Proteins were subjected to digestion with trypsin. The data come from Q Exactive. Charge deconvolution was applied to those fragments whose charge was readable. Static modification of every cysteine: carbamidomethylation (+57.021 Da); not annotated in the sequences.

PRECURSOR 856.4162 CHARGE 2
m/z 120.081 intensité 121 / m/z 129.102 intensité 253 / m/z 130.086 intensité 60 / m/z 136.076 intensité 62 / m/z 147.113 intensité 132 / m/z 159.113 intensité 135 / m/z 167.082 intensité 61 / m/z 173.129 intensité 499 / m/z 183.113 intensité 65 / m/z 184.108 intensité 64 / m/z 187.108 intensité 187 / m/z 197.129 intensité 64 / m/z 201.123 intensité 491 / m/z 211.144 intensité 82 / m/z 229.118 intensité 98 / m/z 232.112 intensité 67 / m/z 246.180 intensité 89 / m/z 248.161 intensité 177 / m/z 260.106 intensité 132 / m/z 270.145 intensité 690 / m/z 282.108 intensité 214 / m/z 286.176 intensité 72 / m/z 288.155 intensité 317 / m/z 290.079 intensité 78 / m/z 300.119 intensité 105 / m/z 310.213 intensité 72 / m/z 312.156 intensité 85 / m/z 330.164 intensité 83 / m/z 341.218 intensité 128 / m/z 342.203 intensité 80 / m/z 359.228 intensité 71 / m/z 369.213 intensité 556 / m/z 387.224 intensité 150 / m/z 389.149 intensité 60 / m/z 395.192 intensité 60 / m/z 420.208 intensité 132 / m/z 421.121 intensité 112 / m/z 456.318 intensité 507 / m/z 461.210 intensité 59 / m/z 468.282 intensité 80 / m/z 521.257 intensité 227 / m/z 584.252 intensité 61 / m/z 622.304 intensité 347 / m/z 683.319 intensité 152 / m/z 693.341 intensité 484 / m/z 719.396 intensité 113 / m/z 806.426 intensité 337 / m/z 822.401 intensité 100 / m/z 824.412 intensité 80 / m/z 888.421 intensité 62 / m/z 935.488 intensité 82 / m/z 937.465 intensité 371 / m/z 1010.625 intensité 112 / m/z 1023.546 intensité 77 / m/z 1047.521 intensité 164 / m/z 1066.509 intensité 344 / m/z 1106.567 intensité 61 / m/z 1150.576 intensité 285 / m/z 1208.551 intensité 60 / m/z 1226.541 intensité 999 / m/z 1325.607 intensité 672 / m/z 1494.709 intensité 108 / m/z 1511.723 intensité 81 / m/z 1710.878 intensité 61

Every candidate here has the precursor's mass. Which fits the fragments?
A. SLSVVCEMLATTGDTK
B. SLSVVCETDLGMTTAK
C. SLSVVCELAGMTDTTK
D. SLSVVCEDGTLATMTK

A. Matched ions (b and y): 14 for A, 10 for B, 10 for C and 10 for D.

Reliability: 0.99
Identified fragments:
1226.541,y11
270.145,b3-H2O
1325.607,y12
369.213,b4-H2O
173.129,a2
201.123,b2
693.341,y7
937.465,y9
622.304,y6
1066.509,y10
806.426,y8
288.155,b3
129.102,y1-H2O
521.257,y5
187.108,SV internal
248.161,y2
387.224,b4
159.113,SV-CO internal
147.113,y1
260.106,VC internal
420.208,y4
421.121,CEM internal
468.282,b5-H2O
290.079,CE internal
286.176,SVV internal
359.228,a4
232.112,VC-CO internal
183.113,b2-H2O
389.149,VCE internal
130.086,y1-NH3